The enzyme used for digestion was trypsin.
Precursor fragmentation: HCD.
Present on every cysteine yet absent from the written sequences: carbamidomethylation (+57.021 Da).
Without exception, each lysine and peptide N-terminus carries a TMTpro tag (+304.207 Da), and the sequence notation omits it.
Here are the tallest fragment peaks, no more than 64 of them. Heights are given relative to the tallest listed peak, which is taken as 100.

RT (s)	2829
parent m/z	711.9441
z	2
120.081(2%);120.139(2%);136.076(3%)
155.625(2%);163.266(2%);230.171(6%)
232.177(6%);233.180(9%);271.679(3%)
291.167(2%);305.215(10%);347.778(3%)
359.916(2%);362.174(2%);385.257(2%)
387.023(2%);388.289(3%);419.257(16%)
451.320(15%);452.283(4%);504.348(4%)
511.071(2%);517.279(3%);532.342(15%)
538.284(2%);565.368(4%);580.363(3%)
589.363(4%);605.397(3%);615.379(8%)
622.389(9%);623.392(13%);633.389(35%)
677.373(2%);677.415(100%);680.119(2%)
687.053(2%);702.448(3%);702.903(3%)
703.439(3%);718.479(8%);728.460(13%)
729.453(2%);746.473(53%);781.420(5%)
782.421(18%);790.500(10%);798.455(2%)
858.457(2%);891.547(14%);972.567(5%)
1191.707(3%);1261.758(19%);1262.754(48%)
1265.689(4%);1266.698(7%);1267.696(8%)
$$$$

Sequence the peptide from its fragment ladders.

The precursor is at m/z 711.9441, its charge is 2+, and its neutral mass is 1421.874 Da.

y ladder, read from the C-terminal end, beginning with water plus a proton (19.018):
y1 451.320: +432.302 = K(+304.21)
y2 580.363: +129.043 = E
y3 677.415: +97.052 = P
y4 790.500: +113.085 = L/I
y5 891.547: +101.047 = T
The gap from the last y ion to the whole peptide (MH+) is 531.33, which corresponds to possibly A + R, or L/I + N, or Q + V, after taking off the terminal +304.21

From the N-terminus, the b series, with one proton (1.007) as its origin:
b1 419.257: +418.250 = N with the terminal +304.21
b2 532.342: +113.085 = L/I
b3 633.389: +101.047 = T
b4 746.473: +113.084 = L/I
b6 972.567: +226.094 = possibly E + P
Final b -> MH+ less water: 432.30 = K(+304.21)

It matches NITIPEK, which is 1421.874 Da by calculation. The ladders do not distinguish L from I.

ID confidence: near certain, 99%
Annotated peaks: {"y1 +K": 451.320, "y2 +E": 580.363, "y3 +P": 677.415, "y4 +I": 790.500, "y5 +T": 891.547, "b1 +N": 419.257, "b2 +I": 532.342, "b3 +T": 633.389, "b4 +I": 746.473, "b6 +PE": 972.567, "b3-H2O": 615.379, "b4-H2O": 728.460, "b4-NH3": 729.453, "a2": 504.348, "a3": 605.397, "a4": 718.479, "whole tag": 305.215}